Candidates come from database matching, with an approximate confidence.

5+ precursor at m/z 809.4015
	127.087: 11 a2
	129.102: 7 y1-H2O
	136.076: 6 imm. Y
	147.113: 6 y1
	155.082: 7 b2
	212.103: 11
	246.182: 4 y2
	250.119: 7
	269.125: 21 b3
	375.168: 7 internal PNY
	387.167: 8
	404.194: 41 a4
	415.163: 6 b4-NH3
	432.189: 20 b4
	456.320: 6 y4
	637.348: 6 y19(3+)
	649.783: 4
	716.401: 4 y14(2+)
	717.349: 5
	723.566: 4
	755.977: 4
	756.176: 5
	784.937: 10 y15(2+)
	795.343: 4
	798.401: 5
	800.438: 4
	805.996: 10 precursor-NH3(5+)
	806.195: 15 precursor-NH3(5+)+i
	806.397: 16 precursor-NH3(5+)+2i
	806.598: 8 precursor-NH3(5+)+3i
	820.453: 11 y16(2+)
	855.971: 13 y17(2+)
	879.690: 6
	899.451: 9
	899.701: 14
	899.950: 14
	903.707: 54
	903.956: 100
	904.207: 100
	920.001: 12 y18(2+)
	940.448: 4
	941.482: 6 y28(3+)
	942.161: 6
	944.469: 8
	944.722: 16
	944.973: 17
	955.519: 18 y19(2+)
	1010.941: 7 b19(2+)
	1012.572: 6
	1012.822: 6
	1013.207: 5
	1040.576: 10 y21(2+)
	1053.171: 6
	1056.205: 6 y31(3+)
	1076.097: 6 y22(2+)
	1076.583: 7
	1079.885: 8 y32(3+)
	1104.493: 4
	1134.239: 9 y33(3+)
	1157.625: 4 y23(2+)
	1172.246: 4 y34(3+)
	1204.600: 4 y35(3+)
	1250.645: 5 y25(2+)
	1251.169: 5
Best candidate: GPNYPNYAMNVGHQGEYAGIAQAAHSARGDAFALSPLVK - 99%
Mass error: +4.1 ppm
Backbone bonds with an ion: 22 of 38
Species: Methanococcus maripaludis
Observed mass: 4041.971 Da

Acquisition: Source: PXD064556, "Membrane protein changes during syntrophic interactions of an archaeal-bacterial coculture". The study's record names Nitratidesulfovibrio vulgaris str. Hildenborough and Methanococcus maripaludis S2. Conditions of this sample: treatment: monoculture; material: whole cells; medium: CCMA medium, anaerobic, 37 °C; time: stationary phase. The protease used was trypsin. The instrument was Orbitrap Exploris 480, and the fragmentation method was HCD.